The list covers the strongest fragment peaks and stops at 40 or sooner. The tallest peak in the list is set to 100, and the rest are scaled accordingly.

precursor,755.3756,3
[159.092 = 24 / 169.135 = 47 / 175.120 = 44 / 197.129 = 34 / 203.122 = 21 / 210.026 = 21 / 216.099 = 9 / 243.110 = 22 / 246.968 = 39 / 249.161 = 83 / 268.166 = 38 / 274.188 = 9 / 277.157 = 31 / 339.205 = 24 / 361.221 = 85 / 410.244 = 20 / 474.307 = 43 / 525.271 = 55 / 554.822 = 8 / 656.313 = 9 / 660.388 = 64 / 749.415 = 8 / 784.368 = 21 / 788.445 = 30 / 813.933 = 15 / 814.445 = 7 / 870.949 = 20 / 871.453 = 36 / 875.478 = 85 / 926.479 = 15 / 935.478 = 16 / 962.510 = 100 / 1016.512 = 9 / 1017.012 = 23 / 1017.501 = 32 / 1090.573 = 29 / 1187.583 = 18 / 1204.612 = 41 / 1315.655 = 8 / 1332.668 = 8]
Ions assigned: 175.120 y1 +R | 274.188 y2 +V | 361.221 y3 +S | 474.307 y4 +L | 660.388 y5 +W | 788.445 y6 +Q | 875.478 y7 +S | 962.510 y8 +S | 1090.573 y9 +Q | 1204.612 y10 +N | 1332.668 y11 +Q | 277.157 b2 +LY | 1187.583 y10-NH3 | 1315.655 y11-NH3 | 249.161 a2 | 169.135 internal-PV-CO | 197.129 internal-PV | 216.099 internal-QS | 243.110 internal-QN | 268.166 internal-PVA | 339.205 internal-PVAA | 410.244 internal-PVAAA | 525.271 internal-PVAAAD | 159.092 imm(W)
Match: LYPVAAADMQNQSSQWLSVR, secure, 99%
Modified residues: none
Theoretical neutral mass: 2263.1056 Da
Share of listed intensity explained: 76%
Backbone bonds with an ion: 12 of 19
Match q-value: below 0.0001
Measured neutral mass: 2263.105 Da

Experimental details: The proteins were cleaved with trypsin. Mass spectrometer: Q Exactive.